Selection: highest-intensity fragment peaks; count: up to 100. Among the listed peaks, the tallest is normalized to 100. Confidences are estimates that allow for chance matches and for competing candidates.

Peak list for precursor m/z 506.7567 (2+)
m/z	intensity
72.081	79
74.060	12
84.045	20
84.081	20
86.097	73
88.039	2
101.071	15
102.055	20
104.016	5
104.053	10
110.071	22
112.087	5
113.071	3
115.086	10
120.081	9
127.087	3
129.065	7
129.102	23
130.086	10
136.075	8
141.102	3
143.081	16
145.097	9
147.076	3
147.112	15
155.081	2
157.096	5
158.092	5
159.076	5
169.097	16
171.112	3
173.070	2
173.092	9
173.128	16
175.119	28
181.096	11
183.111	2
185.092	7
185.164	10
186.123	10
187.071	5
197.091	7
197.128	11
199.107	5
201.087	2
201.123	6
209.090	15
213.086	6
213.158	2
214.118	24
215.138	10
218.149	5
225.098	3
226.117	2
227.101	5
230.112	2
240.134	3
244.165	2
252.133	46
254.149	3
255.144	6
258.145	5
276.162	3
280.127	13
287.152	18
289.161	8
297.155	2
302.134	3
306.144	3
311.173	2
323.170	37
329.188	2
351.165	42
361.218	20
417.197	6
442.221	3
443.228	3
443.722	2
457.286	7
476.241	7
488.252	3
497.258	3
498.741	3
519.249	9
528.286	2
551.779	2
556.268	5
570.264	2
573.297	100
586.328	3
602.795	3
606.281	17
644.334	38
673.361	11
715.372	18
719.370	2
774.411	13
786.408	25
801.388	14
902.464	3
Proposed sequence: EPAAAPDSVR (99%)
PTMs: none
Molecular formula: C42H69N13O16
Matched intensity: 44%
Bond coverage: 7 of 9
From protein: TAF6-like RNA polymerase II p300/CBP-associated factor-associated factor 65 kDa subunit 6L (Taf6l, Q8R2K4)
Observed mass: 1011.499 Da
Residues the ladder does not order: E1-P2, S8-V9
Fragment matches:
* 72.081 = V immonium
* 84.045 = E-H2O immonium
* 88.039 = D immonium
* 102.055 = a1
* 112.087 = R-NH3 immonium
* 158.092 = y1-NH3
* 175.119 = y1
* 199.107 = a2
* 209.090 = b2-H2O
* 214.118 = int(AAA)
* 227.101 = b2
* 240.134 = int(PAA)
* 280.127 = b3-H2O
* 287.152 = y5 2+
* 302.134 = int(DSV)
* 311.173 = int(PAAA)
* 351.165 = b4-H2O
* 361.218 = y3
* 476.241 = y4
* 519.249 = b6-H2O
* 556.268 = y5-NH3
* 573.297 = y5
* 644.334 = y6
* 715.372 = y7
* 786.408 = y8

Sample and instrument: Organism: Mus musculus. Proteins were digested with trypsin. Instrument used: Q Exactive Plus.